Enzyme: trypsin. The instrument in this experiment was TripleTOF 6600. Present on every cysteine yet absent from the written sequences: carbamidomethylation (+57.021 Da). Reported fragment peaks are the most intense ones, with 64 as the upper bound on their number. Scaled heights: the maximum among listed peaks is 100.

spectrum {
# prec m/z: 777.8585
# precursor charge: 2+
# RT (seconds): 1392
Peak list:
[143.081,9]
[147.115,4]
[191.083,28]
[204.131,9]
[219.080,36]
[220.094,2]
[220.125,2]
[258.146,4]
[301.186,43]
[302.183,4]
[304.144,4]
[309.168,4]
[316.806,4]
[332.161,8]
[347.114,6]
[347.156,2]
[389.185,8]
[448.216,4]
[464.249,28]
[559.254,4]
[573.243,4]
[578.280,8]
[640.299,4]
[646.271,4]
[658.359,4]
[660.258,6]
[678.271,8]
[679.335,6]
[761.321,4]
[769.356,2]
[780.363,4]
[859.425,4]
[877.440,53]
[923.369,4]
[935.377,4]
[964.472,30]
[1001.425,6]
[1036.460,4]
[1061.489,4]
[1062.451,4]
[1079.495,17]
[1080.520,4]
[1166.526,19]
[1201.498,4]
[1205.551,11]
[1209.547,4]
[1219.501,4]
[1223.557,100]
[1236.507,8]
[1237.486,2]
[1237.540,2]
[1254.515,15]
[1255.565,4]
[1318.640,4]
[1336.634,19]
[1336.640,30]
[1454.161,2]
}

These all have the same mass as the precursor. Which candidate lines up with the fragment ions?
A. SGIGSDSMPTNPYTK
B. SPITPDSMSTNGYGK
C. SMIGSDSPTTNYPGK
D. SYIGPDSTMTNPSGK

C, that is, SMIGSDSPTTNYPGK. The b and y ion matches total 2 for A, 2 for B, 16 for C and 2 for D.

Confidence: almost certain
Fragment annotation: 147.115: y_1, 191.083: a_2, 204.131: y_2, 219.080: b_2, 258.146: int IGS, 301.186: y_3, 332.161: b_3, 389.185: b_4, 464.249: y_4, 573.243: b_6-H2O, 660.258: b_7-H2O, 678.271: b_7, 679.335: y_6, 769.356: prec-NH3 2+, 859.425: y_8-H2O, 877.440: y_8, 964.472: y_9, 1061.489: y_10-H2O, 1079.495: y_10, 1166.526: y_11, 1205.551: y_12-H2O, 1223.557: y_12, 1236.507: b_12-H2O, 1237.486: b_12-NH3, 1254.515: b_12, 1318.640: y_13-H2O, 1336.640: y_13